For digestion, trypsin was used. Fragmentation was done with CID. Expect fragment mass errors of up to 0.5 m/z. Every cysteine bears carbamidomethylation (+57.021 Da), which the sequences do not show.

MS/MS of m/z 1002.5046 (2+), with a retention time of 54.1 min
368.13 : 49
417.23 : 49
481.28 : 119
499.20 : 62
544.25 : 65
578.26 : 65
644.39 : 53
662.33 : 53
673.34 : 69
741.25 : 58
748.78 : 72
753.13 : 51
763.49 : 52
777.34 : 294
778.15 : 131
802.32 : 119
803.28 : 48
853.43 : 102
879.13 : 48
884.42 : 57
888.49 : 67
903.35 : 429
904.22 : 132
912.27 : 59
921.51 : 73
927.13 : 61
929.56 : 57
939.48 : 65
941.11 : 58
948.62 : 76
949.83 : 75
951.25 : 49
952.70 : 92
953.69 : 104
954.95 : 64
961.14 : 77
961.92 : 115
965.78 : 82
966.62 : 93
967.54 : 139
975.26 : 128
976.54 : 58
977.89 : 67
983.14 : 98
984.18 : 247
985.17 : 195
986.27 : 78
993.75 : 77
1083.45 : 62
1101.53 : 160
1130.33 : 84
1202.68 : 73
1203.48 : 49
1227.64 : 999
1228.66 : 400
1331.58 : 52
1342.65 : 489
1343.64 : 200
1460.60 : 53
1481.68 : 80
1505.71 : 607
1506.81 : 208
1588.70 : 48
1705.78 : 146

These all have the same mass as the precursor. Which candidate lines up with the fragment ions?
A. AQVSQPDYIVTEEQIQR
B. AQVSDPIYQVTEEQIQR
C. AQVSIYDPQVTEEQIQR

AQVSIYDPQVTEEQIQR, labeled C. Matching the b and y ions to the spectrum gives 12 for A, 13 for B and 20 for C.

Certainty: 99%
What each peak is: {"368.13": "b4-H2O", "481.28": "b5-H2O", "499.20": "b5", "544.25": "y4", "644.39": "b6-H2O", "662.33": "b6", "673.34": "y5", "777.34": "b7", "778.15": "b7+i", "802.32": "y6", "803.28": "y6+i", "853.43": "y14^2", "903.35": "y7", "904.22": "y7+i", "1083.45": "b10-H2O", "1101.53": "b10", "1202.68": "b11", "1203.48": "b11+i", "1227.64": "y10", "1228.66": "y10+i", "1331.58": "b12", "1342.65": "y11", "1343.64": "y11+i", "1460.60": "b13", "1505.71": "y12", "1506.81": "y12+i", "1588.70": "b14", "1705.78": "y14"}